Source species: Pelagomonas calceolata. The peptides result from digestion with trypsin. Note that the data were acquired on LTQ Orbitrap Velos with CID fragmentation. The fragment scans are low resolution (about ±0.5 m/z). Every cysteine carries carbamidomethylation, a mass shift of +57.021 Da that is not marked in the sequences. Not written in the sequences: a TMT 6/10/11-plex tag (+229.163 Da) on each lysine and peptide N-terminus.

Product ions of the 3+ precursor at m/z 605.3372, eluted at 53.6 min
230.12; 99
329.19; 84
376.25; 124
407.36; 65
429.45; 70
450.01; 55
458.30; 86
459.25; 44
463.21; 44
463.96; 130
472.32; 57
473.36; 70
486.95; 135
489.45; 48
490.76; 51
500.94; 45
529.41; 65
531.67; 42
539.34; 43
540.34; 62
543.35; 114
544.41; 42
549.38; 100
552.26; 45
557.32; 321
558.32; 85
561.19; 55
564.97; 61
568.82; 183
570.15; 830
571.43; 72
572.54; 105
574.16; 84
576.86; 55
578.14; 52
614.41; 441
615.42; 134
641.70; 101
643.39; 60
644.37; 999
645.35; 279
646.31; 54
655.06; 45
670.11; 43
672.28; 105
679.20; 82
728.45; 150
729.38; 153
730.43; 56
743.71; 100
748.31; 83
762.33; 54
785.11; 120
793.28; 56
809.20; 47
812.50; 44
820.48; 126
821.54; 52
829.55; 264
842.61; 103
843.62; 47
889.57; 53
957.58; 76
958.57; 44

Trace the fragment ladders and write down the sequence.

For the precursor at m/z 605.3372 in charge state 3+, the neutral mass is 1812.990 Da.

y series from the C-terminal end, starting value H2O + H+ (19.018):
y? 472.32: +453.30 = a gap that this step does not resolve
y? 543.35: +71.03 = A
y? 614.41: +71.06 = A
y? 729.38: +114.97 = D
y? 842.61: +113.23 = L/I
y? 957.58: +114.97 = D
Spacing between the final y ion and MH+: 856.42 = a gap that this step does not resolve

Reading from the N-terminal end, the b series starts at a proton (1.007):
b1 329.19: +328.18 = V with the terminal +229.16
b2 458.30: +129.11 = E
b3 529.41: +71.11 = A
b4 644.37: +114.96 = D

Joining the ladders at b 644.37 and y 957.58: 213.05 = a gap that could be G + R, or N + V

That gives VEAD[213.05]DLDAA[453.30]; these steps do not settle the rest. Each L may be isoleucine.

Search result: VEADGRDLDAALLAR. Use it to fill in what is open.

The gap of 213.05 is GR, calculated 213.123.
The gap of 453.30 is LLAR, calculated 453.306.
Total: 1812.990 Da calculated, 1812.990 Da from the precursor.

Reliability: very high, 99%
Labelled peaks:
- 472.32: y4
- 543.35: y5
- 614.41: y6
- 729.38: y7
- 842.61: y8
- 957.58: y9
- 557.32: y10++
- 643.39: y12++
- 679.20: y13++
- 743.71: y14++
- 329.19: b1
- 458.30: b2
- 529.41: b3
- 644.37: b4
- 486.95: b7++
- 672.28: b11++
- 728.45: b12++
- 785.11: b13++
- 820.48: b14++
- 544.41: y5 M+1
- 615.42: y6 M+1
- 645.35: b4 M+1
- 730.43: y7 M+1
- 843.62: y8 M+1
- 958.57: y9 M+1